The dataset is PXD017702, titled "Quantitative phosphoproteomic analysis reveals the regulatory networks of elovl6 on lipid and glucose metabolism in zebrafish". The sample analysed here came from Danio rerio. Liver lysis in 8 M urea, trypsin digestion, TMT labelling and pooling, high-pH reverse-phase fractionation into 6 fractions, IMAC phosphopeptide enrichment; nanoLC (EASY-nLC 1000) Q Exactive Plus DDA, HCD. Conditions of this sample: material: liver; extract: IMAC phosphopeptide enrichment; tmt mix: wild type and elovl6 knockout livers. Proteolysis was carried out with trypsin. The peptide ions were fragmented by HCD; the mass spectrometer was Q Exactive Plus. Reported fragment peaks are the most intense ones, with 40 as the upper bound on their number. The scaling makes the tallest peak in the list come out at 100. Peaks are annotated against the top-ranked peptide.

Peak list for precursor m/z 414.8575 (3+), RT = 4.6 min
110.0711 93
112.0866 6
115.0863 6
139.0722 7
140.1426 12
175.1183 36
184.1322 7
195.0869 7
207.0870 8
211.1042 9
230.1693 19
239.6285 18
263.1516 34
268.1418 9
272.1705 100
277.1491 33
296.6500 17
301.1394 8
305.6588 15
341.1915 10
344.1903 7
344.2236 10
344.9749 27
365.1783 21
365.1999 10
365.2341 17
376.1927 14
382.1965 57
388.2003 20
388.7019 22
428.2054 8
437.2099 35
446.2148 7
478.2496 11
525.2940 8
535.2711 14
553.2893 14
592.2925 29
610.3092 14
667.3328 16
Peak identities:
y1 175.1183
y2 272.1705
b3 553.2893
b3++ 277.1491
b4 610.3092
b4++ 305.6588
b5 667.3328
y3-H3PO4 341.1915
y4-H3PO4 478.2496
y4-H3PO4++ 239.6285
y5-H3PO4 535.2711
y7-H3PO4++ 365.1783
b3-H2O++ 268.1418
b7-H3PO4++ 437.2099
a3 525.2940
parent-H3PO4+++ 382.1965
internal-HG 195.0869
immonium H 110.0711
immonium R-NH3 112.0866
whole tag 230.1693
Top candidate: [+229.1629]-ADHGGHS[+79.9663]PR - very strong, 99%
PTMs: a TMT 6/10/11-plex tag on the N-terminus and phosphorylation on S7
Elemental formula: C45[13C]4H77N17[15N]O18P
Monoisotopic mass: 1241.5505 Da
Mass error: +0.1 ppm
Bonds covered: 5 of 8
From protein: Protein SCAF11 isoform X1 (scaf11, A0AC58J8U3)
Residues: 844-852
Organism: Danio rerio
Observed mass: 1241.551 Da